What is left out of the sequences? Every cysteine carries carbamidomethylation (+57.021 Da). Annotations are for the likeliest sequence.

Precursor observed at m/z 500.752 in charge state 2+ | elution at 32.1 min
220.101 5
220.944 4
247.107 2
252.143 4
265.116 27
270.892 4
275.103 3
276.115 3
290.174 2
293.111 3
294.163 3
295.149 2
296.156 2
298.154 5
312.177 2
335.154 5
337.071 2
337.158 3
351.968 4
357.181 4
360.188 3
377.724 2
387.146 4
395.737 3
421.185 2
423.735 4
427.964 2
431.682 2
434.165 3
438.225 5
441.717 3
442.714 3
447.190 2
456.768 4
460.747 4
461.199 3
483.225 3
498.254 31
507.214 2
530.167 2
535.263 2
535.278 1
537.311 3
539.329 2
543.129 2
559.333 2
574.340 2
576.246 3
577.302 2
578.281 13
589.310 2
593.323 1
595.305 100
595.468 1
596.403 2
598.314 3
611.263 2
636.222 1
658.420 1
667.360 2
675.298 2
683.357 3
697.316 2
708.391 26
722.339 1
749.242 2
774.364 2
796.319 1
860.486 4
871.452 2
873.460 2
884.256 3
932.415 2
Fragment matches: 312.177 -> y2, 498.254 -> y3, 595.305 -> y4, 298.154 -> y4²⁺, 708.391 -> y5, 871.452 -> y6, 293.111 -> b2, 294.163 -> y2-H2O, 295.149 -> y2-NH3, 578.281 -> y4-NH3, 275.103 -> b2-H2O, 265.116 -> a2
First choice: EYLPWHR
Match confidence: high, 99%
Theoretical neutral mass: 999.4926 Da
Intensity explained: 57%
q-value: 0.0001
Species: Bos taurus
Residues the ladder does not order: H6-R7

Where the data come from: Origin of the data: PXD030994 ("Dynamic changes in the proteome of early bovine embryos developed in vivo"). Species: Bos taurus. Sample conditions: strain: Holstein (donor dams); material: pooled embryos; setting: developed in vivo; time: blastocyst. Digestion protease: trypsin. Instrument = timsTOF Pro.